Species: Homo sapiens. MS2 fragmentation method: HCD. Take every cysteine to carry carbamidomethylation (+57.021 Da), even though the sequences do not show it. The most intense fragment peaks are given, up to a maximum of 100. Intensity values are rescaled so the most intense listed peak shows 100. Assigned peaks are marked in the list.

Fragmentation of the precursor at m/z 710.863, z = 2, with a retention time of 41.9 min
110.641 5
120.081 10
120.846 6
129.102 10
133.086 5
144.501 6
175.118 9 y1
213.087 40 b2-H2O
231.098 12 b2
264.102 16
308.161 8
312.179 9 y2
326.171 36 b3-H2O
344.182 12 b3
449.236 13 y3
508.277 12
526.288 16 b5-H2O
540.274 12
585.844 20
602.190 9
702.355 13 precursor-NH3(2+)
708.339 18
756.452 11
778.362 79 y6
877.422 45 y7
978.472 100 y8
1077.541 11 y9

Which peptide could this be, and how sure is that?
{"ETLVTVAEEHHR": 0.99}

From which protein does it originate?
HEAT repeat-containing protein 5A (HEATR5A, Q86XA9), residues 1928 to 1939.

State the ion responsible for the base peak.
m/z 978.472, ion y8, the last 8 residues (TVAEEHHR), charge 1+.

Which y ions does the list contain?
y1, y2, y3, y6, y7, y8 and y9.